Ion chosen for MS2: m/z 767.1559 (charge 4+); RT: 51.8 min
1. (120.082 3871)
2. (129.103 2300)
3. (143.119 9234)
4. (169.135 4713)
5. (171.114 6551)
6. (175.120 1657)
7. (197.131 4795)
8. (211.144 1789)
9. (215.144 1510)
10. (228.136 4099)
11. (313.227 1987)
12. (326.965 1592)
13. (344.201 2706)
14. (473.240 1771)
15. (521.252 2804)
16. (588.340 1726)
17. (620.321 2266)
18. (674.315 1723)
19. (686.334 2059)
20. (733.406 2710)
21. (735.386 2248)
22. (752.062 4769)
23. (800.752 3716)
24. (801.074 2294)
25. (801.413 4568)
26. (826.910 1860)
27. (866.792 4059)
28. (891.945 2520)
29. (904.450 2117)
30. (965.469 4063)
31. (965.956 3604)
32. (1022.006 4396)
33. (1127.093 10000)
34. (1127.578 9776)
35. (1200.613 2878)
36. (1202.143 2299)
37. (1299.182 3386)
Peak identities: y1 +R 175.120, y14^2 891.945, y15^2 +F 965.469, y16^2 +I 1022.006, y18^2 +PL 1127.093, y19^2 +F 1200.613, y19^3 800.752, b2 +VA 171.114, b3 +G 228.136, a2 143.119, int. PV-CO 169.135, int. PV 197.131, int. PL 211.144, int. PVF 344.201, int. EPVF 473.240, imm(F) 120.082
Best hit: VAGIEPVFPLIFMDGKDDYEKLWNIR (0.90)
Modifications: none | Elemental formula: C144H217N33O39S | Precursor error: +6.9 ppm | Explained intensity: 53% | Cleavages seen: 8 of 25 | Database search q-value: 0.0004 | Source protein: D-lactate dehydrogenase (cytochrome) (C3Y92_11995, A0A4P6HL31) | Protein positions: 361-386

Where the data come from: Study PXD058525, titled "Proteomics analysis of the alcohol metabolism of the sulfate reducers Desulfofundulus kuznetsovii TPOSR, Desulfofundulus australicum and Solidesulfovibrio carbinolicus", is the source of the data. Recorded for this sample: material: cells; genotype: wild type; treatment: electron donor: methanol; dose: 20 mM; medium: sulfate basal medium with cobalt and vitamin B12; time: mid-exponential phase. The digesting enzyme was trypsin. Instrument: Orbitrap Exploris 480, HCD.